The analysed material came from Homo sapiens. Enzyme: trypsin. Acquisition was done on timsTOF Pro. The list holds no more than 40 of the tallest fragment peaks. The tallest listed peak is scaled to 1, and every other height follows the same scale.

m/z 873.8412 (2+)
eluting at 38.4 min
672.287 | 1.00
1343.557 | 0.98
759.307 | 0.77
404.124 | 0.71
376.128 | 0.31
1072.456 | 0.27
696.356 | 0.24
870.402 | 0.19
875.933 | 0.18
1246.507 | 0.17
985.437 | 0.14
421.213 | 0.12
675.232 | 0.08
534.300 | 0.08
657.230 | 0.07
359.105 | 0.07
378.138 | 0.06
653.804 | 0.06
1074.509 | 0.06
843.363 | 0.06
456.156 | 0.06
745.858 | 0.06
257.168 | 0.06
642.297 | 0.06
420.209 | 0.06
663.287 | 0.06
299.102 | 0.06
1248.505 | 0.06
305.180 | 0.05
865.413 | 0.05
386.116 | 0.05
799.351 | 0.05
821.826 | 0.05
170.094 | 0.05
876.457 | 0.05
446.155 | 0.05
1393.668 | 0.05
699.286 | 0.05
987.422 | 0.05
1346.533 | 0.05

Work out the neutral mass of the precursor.
Mass (neutral) 1745.668 Da, computed as (m/z − 1.00728) × 2.

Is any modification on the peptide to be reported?
Yes, record propionamide on C3, propionamide on C5 and propionamide on C8.

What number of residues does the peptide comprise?
14 residues.

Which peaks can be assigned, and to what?
y3 at 305.180 | y4 at 420.209 | y6 at 696.356 | y7 at 870.402 | y8 at 985.437 | y9 at 1072.456 | y10 at 1246.507 | y11 at 1343.557 | y11^2+ at 672.287 | y12^2+ at 759.307 | b3 at 404.124 | b3-H2O at 386.116 | a3 at 376.128 | internal C(+71.04)PC(+71.04) at 446.155

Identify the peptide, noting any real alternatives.
DNC(+71.04)PC(+71.04)SDC(+71.04)YLDSAK, 0.99

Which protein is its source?
Gamma-butyrobetaine dioxygenase (BBOX1, O75936), residues 36 to 49.